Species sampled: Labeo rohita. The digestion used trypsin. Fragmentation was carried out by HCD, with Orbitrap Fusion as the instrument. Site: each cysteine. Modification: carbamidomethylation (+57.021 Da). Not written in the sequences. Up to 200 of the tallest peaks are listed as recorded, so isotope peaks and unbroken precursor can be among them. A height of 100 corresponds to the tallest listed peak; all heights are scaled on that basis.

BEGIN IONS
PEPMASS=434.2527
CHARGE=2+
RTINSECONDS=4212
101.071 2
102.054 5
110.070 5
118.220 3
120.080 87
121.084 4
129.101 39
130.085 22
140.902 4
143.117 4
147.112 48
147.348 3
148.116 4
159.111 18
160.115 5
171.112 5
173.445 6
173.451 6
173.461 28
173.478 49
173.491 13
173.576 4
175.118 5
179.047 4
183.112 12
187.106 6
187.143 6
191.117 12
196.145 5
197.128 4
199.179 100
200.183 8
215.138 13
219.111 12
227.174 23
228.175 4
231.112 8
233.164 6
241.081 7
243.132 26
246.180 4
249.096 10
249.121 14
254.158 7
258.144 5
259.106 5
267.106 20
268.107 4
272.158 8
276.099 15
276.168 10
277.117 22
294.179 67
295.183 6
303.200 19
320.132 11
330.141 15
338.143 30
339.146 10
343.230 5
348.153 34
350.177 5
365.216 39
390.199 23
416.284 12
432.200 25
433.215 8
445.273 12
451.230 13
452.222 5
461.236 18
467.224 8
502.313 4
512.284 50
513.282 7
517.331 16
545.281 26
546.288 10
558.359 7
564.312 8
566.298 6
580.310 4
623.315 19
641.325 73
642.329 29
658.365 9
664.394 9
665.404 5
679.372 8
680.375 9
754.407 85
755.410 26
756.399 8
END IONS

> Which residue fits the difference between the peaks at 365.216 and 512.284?
The gap amounts to 147.068; the matching residue is phenylalanine (F) at residue mass 147.068.

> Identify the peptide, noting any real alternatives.
ILEFAFK (99%)

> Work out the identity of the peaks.
mz,ion
199.18,a2
120.08,Imm-F
754.41,y6
641.33,y5
294.18,y2
512.28,y4
147.11,y1
365.22,y3
129.10,y1-H2O
348.15,int(EFA)
642.33,y5 isotope
755.41,y6 isotope
243.13,int(LE)
390.20,int(LEF)
227.17,b2
277.12,int(EF)
130.09,y1-NH3
623.32,y5-H2O
461.24,int(LEFA)
330.14,int(EFA-H2O)
249.12,int(EF-CO)
215.14,int(LE-CO)
191.12,int(FA-CO)
219.11,int(FA)
276.17,y2-H2O
200.18,a2 isotope
513.28,y4 isotope
295.18,y2 isotope
259.11,int(EF-H2O)
102.05,Imm-E
148.12,y1 isotope
121.08,Imm-F isotope
228.18,b2 isotope
Probably mixed in: EHALLAFTLGVK (3+, m/z 433.59): y2 246.18, b2 267.11, y3 303.20, b3 338.14, y4 416.28, y5 517.33, b5 564.31, y6 664.39